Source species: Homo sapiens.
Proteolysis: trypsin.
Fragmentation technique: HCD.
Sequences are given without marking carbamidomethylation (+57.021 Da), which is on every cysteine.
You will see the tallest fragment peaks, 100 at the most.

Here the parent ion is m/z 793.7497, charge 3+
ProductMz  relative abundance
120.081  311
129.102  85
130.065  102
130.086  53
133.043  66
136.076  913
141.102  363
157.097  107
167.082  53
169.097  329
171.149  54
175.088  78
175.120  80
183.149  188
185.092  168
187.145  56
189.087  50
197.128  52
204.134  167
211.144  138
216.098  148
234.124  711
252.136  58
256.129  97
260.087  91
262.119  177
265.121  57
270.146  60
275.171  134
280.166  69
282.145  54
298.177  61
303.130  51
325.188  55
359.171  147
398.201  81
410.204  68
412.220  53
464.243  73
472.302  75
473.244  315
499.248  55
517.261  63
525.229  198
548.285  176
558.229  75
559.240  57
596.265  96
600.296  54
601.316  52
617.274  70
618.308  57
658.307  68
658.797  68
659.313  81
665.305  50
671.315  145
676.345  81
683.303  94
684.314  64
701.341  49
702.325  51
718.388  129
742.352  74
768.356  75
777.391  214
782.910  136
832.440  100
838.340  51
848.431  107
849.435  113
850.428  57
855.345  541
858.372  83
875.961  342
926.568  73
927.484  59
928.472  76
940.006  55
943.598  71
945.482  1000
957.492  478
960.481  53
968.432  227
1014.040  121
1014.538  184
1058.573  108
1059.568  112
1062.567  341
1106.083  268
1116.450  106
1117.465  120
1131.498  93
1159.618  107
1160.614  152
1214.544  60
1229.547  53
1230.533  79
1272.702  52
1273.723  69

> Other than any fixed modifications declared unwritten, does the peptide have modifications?
No, none.

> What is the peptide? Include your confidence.
APSPLYSVEFSEEPFGVIVRR
Reliability: 0.99

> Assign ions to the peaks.
immonium F at 120.081, immonium Y at 136.076, a2 at 141.102, b2 at 169.097, y1 at 175.120, b3 at 256.129, int(SPL-H2O) at 280.166, int(PSP) at 282.145, int(SPL) at 298.177, y8(2+) at 472.302, y12(2+) at 718.388, y13(2+) at 782.910, y14(2+) at 832.440, y15(2+) at 875.961, y8-NH3 at 926.568, y8 at 943.598, y16(2+) at 957.492, y17(2+) at 1014.040, y17(2+) isotope at 1014.538, y18(2+) at 1062.567, y19(2+) at 1106.083
Probably co-isolated: NFPPSQDASGDLYTTSSQLTLPATQCLAGK [z=4] - y2 at 204.134, b2 at 262.119, y3 at 275.171, b3 at 359.171, y5 at 548.285, b6 at 671.315, y6 at 676.345, y7 at 777.391, y8 at 848.431, y9 at 945.482, y10 at 1058.573, y11 at 1159.618, b12 at 1229.547, y12 at 1272.702